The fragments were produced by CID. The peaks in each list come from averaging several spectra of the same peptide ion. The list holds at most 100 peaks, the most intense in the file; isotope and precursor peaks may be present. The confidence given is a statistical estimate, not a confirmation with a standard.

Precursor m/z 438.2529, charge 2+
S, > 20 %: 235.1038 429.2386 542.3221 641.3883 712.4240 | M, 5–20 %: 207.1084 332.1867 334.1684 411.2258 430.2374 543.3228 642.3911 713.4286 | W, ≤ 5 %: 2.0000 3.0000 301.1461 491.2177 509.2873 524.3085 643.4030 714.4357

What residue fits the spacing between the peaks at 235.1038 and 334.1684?
The peaks are 99.0646 apart, matching valine (V) with residue mass 99.0684.

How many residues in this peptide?
9 amino acid residues.

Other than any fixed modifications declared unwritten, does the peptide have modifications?
No reportable modification.

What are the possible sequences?
YAVLPGAGK
P(correct): 99%

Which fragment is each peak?
332.1867 y4; 429.2386 y5; 542.3221 y6; 641.3883 y7; 712.4240 y8; 235.1038 b2; 334.1684 b3; 207.1084 a2; 430.2374 y5 13C; 543.3228 y6 13C; 642.3911 y7 13C; 643.4030 y7 13C2; 713.4286 y8 13C; 714.4357 y8 13C2

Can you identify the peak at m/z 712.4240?
What appears at m/z 712.4240 is y8, namely the last 8 residues (AVLPGAGK), charge 1+.

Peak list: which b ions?
b2 and b3.

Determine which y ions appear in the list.
y4, y5, y6, y7 and y8.